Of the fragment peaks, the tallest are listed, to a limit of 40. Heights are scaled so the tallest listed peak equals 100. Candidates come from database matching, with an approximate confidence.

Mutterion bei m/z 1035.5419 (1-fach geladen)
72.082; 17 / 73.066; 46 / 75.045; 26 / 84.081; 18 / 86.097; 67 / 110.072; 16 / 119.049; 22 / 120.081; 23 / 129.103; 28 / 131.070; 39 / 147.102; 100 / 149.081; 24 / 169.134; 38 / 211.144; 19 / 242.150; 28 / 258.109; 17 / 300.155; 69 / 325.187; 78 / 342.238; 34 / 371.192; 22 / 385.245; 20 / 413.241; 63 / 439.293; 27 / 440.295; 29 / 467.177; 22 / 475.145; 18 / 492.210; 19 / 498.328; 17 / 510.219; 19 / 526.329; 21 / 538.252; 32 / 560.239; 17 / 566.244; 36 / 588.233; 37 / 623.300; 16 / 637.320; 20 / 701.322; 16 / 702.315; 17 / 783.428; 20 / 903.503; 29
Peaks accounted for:
| m/z | ion |
|---|---|
| 86.097 | imm. L/I |
| 120.081 | imm. F |
| 300.155 | b3+ |
| 371.192 | internal LQE |
| 385.245 | a4+ |
| 413.241 | b4+ |
| 492.210 | y4-H2O+ |
| 498.328 | a5+ |
| 510.219 | y4+ |
| 526.329 | b5+ |
| 623.300 | y5+ |
| 783.428 | b7+ |
Call: GELILQESF (confidence 60%); alternatively AVELLEQSF (confidence 30%)

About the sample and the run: Taxonomy: Homo sapiens. Experimental condition: strain: HMy2.C1R transfected with HLA-B*40:02; material: B lymphoblastoid cells; extract: HLA class I-bound peptides (W6/32 immunoaffinity, acid elution). Enzyme: none (no digestion step). The measurements used Q Exactive as the mass spectrometer and HCD for fragmentation.